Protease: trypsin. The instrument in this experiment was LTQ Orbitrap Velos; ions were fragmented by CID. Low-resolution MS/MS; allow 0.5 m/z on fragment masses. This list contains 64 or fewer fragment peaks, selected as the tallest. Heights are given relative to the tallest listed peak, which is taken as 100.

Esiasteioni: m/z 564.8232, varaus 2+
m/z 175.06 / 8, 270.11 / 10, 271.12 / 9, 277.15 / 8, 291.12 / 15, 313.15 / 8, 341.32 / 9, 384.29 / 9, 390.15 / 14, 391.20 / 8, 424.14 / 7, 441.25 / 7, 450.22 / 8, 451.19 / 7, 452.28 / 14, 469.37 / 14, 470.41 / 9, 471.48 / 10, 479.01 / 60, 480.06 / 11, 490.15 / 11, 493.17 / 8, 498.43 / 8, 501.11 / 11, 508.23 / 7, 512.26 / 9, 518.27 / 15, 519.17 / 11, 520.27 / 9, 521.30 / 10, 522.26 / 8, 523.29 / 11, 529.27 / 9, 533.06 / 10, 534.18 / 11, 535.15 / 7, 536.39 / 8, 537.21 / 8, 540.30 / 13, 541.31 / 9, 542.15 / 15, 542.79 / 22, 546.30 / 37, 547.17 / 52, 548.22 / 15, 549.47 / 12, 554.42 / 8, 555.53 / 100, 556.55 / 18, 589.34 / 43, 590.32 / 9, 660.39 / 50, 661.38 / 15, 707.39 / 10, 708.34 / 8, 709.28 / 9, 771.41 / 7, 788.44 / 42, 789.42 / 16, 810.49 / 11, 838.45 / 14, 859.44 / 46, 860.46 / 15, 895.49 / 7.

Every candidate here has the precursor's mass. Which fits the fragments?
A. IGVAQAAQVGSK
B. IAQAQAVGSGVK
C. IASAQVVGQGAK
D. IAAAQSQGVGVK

A, which is IGVAQAAQVGSK. b and y ions with a match: 15 for A, 6 for B, 2 for C and 2 for D.

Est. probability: 0.99
Ions assigned: 555.53: p-H2O^2+ | 660.39: y7 | 859.44: y9 | 589.34: y6 | 788.44: y8 | 789.42: y8 iso1 | 291.12: y3 | 661.38: y7 iso1 | 518.27: y5 | 860.46: y9 iso1 | 469.37: b5 | 452.28: b5-NH3 | 838.45: b9 | 390.15: y4 | 540.30: b6 | 523.29: b6-NH3 | 810.49: a9 | 270.11: b3 | 590.32: y6 iso1 | 341.32: b4 | 313.15: a4 | 441.25: a5 | 508.23: y11^2+ | 771.41: y8-NH3 | 895.49: b10